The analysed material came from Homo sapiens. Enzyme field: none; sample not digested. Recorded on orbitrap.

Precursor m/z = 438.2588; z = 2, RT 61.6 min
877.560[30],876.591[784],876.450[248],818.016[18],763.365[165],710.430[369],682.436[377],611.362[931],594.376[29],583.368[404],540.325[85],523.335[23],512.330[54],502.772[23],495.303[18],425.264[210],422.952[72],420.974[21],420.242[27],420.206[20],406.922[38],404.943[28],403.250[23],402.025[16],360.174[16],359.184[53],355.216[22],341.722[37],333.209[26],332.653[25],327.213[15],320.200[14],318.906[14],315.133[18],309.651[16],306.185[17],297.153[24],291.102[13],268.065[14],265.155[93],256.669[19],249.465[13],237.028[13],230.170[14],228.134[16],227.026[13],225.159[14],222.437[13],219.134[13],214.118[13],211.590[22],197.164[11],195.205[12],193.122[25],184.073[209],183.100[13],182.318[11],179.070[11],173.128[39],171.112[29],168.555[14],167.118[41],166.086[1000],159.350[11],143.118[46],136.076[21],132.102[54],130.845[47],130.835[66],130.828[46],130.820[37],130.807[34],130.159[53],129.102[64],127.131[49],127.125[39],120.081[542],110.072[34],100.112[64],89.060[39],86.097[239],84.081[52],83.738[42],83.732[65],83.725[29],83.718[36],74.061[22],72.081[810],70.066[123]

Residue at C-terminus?
F, that is, phenylalanine.

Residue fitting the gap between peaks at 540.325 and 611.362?
Gap 71.037: alanine (A), residue mass 71.037.

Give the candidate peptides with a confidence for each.
GIRGGVAVF
Confidence: fairly confident, 95%

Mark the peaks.
72.081 -> imm. V | 86.097 -> imm. L/I | 120.081 -> imm. F | 143.118 -> a2 | 166.086 -> y1 | 171.112 -> b2 | 214.118 -> int GGV | 228.134 -> int GVA | 265.155 -> y2 | 306.185 -> b7^2 | 327.213 -> b3 | 512.330 -> a6 | 540.325 -> b6 | 583.368 -> a7 | 611.362 -> b7 | 682.436 -> a8 | 710.430 -> b8

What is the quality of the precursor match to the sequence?
The deviation from the calculated m/z of 438.2585 is +0.6 ppm.

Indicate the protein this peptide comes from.
Protein O-mannosyl-transferase TMEM260 (TMEM260, Q9NX78), residues 25 to 33.

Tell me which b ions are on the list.
b2, b3, b6, b7 and b8.